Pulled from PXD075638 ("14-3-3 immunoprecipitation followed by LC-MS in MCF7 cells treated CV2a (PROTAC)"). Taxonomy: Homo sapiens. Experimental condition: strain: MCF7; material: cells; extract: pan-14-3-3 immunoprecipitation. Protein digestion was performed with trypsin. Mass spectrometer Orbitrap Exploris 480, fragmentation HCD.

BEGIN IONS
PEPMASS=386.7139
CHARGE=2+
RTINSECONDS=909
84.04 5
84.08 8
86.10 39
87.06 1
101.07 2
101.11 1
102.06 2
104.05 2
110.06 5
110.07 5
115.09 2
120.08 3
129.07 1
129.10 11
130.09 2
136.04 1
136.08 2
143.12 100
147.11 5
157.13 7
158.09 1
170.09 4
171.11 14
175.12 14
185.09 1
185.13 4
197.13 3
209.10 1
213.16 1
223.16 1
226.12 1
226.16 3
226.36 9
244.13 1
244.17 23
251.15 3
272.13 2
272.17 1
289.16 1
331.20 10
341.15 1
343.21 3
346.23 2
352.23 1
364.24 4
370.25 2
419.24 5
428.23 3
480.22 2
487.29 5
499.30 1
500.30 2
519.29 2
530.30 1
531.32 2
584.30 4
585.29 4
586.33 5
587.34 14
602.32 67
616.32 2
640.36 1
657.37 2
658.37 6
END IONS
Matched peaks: 147.11 y1 +K, 244.17 y2 +P, 331.20 y3 +S, 487.29 y5 +GV, 602.32 y6 +N[Deamidated], 171.11 b2 +GI, 129.10 y1-H2O, 130.09 y1-NH3, 226.16 y2-H2O, 584.30 y6-H2O, 585.29 y6-NH3, 143.12 a2, 185.09 SP internal, 84.08 immonium K-NH3, 86.10 immonium L/I, 101.11 immonium K
Proposed sequence: GIN[Deamidated]GVSPK
Certainty: 99%
Modified residues: deamidation on N3
Molecular formula: C33H57N9O12
Calculated monoisotopic mass: 771.4127 Da
Error: +0.7 ppm
Backbone bonds with an ion: 5 of 7
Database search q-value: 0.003
Protein: Large ribosomal subunit protein uL30 (RPL7, P18124)
Taxon: Homo sapiens
Observed mass: 771.413 Da
Order not shown by the fragments: G1-I2, G4-V5